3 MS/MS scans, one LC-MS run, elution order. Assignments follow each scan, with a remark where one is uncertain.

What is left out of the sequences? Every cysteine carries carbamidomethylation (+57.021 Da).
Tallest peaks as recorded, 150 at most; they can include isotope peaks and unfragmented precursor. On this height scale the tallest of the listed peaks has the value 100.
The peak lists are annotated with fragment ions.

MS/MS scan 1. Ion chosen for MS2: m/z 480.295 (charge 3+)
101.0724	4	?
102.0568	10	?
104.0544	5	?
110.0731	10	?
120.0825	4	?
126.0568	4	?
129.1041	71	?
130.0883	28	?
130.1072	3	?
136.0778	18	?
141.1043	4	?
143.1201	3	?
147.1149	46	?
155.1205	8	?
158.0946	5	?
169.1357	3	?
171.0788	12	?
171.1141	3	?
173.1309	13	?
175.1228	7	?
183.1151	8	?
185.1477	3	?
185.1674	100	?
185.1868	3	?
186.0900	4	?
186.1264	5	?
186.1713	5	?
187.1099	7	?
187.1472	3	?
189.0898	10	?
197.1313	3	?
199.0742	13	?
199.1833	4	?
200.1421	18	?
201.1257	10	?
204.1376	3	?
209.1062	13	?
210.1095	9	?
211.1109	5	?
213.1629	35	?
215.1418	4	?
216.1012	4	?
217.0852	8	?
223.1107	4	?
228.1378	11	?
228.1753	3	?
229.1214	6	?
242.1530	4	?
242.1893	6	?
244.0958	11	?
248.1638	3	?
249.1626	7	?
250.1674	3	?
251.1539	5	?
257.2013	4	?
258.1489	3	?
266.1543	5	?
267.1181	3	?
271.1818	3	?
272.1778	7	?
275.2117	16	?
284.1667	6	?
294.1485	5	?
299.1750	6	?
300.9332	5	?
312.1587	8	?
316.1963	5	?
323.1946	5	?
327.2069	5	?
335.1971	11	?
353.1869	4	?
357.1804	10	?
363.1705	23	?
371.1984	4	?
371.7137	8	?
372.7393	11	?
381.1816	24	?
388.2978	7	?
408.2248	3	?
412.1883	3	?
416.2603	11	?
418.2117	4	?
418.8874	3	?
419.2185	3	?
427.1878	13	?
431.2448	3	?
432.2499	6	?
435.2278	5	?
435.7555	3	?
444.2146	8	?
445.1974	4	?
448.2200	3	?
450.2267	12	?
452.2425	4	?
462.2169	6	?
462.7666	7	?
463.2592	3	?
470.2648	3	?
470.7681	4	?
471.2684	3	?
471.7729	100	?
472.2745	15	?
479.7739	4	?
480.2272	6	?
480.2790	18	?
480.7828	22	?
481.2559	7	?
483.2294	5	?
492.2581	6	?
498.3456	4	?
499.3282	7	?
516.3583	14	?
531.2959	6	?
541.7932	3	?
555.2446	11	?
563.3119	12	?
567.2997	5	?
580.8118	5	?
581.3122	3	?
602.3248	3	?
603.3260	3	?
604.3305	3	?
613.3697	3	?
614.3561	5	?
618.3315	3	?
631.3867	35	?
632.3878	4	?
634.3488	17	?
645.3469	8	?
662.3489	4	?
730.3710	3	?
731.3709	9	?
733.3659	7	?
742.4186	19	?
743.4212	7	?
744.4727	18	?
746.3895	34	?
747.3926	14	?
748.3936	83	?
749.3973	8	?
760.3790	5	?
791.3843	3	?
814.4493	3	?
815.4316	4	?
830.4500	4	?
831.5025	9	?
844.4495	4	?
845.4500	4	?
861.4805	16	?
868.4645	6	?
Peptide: unknown

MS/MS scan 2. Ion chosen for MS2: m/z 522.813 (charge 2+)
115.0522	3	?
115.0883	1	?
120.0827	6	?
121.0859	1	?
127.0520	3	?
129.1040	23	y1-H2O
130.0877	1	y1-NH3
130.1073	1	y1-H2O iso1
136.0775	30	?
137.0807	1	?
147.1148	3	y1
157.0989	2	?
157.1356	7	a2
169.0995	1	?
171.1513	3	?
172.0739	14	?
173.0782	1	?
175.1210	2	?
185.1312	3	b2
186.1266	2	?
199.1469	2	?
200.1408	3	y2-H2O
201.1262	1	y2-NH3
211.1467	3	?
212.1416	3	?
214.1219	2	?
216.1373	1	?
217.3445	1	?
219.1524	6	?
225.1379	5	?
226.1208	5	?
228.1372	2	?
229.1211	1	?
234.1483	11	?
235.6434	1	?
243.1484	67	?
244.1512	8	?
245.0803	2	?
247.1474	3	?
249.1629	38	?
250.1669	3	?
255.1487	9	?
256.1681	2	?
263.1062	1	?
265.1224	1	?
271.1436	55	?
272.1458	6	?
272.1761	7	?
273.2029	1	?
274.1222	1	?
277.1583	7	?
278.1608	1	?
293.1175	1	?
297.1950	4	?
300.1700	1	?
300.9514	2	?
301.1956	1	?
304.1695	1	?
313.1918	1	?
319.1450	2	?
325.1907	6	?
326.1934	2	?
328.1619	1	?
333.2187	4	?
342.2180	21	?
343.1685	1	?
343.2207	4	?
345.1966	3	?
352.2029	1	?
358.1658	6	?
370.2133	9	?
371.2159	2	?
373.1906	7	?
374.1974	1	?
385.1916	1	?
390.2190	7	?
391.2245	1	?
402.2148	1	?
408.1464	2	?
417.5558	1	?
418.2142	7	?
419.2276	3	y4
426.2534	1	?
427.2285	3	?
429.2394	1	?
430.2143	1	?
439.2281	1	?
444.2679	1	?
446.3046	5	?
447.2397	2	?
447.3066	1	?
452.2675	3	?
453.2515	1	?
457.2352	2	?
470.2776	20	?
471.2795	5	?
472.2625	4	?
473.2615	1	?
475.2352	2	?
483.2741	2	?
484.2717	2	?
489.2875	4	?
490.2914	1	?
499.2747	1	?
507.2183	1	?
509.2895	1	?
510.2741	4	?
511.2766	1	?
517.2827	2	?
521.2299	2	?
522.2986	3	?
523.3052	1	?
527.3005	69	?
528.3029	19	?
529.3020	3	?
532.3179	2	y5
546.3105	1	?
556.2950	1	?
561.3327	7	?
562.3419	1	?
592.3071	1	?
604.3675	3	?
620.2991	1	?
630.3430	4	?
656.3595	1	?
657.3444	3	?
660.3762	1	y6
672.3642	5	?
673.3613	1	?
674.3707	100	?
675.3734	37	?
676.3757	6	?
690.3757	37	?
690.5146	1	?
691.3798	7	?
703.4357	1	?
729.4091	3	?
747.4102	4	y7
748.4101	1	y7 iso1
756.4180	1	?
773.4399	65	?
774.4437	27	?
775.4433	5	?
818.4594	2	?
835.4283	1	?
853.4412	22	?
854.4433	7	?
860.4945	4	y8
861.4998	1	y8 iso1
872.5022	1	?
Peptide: AILSQISNAK, probability 0.65; anything else, probability 0.35
Likely also present: GGGVVFGPTPR, charge 2, m/z 522.29; its peaks: 115.0522 b2, 172.0739 b3, 175.1210 y1, 271.1436 b4, 272.1761 y2, 370.2133 b5, 470.2776 y4, 517.2827 b6, 527.3005 y5, 674.3707 y6, 773.4399 y7

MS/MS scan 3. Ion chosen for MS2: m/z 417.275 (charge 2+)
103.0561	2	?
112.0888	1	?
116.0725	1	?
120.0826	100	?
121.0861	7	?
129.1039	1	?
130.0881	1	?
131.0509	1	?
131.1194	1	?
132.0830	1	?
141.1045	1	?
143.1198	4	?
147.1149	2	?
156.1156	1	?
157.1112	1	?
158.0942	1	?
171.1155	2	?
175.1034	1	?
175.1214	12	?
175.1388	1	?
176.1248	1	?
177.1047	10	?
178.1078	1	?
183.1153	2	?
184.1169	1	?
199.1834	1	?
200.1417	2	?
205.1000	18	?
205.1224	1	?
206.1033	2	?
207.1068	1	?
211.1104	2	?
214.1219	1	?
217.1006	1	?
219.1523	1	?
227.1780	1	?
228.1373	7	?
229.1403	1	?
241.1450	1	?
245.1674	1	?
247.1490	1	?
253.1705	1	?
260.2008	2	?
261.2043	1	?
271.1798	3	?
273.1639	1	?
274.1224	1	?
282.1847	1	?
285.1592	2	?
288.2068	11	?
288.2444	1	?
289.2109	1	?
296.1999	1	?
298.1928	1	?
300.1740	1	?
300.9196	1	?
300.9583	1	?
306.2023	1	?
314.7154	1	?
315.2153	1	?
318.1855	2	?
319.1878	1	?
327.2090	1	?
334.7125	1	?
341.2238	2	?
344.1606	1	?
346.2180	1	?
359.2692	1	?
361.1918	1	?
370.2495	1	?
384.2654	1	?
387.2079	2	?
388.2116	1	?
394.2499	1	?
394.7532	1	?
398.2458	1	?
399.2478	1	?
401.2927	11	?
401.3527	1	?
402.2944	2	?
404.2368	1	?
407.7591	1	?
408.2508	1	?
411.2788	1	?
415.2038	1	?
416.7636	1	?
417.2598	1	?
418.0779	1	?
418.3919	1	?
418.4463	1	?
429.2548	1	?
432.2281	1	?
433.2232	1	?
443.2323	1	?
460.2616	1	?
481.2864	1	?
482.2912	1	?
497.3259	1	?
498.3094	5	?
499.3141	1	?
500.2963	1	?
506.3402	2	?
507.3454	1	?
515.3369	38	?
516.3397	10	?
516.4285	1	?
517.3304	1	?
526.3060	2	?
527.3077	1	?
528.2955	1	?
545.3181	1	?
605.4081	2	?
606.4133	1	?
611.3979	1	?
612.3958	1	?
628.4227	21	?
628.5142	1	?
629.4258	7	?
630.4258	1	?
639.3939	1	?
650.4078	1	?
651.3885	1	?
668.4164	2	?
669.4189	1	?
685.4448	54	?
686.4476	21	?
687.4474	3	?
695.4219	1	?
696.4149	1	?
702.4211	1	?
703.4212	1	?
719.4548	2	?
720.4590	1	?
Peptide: unidentified

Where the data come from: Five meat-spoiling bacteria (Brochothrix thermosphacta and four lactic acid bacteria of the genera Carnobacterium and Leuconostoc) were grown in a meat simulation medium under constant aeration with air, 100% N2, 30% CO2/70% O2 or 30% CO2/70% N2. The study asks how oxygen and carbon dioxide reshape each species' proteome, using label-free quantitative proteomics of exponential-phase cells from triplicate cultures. The sample: material: bacterial cells; medium: meat simulation medium; time: exponential growth phase. Enzyme: trypsin. The spectra come from Q Exactive HF-X, and fragmentation was by HCD.